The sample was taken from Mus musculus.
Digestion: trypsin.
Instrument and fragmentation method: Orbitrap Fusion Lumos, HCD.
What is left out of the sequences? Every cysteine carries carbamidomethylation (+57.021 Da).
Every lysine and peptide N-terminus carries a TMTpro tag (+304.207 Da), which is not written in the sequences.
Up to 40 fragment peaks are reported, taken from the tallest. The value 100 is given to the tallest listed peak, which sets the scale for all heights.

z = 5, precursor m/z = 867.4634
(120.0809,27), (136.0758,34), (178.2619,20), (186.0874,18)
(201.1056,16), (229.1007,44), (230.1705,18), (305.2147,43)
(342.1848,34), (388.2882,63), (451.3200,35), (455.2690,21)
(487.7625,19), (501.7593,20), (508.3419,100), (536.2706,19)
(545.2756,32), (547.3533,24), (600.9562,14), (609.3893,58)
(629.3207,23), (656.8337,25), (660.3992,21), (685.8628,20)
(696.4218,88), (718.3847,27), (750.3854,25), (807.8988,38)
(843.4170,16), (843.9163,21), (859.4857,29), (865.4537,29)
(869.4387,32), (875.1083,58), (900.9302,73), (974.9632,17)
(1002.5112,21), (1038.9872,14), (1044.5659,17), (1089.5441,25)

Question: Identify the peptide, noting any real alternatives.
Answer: {"FHEFHSPALEDADFENKPMILLVGQYSTGK": 0.99}

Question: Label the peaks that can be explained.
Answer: 508.3419 = y2, 696.4218 = y4, 900.9302 = b13(2+), 875.1083 = b17(3+), 609.3893 = y3, 229.1007 = internal PM, 305.2147 = intact tag, 807.8988 = b11(2+), 451.3200 = y1, 136.0758 = Y immonium, 342.1848 = internal PMI, 545.2756 = b6(2+), 859.4857 = y5, 865.4537 = b4, 718.3847 = b3, 120.0809 = F immonium, 750.3854 = b10(2+), 1089.5441 = b6, 547.3533 = internal NK, 629.3207 = b8(2+), 843.9163 = b12(2+) M+1, 455.2690 = internal PMIL, 1002.5112 = b5, 685.8628 = b9(2+), 501.7593 = b5(2+), 536.2706 = b6-H2O(2+), 186.0874 = internal GQ, 1044.5659 = y7, 201.1056 = internal PM-CO, 843.4170 = b12(2+), 1038.9872 = b15(2+), 600.9562 = b13(3+)

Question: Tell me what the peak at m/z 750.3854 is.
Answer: The signal at m/z 750.3854 corresponds to b10(2+), namely the first 10 residues (FHEFHSPALE), charge 2+.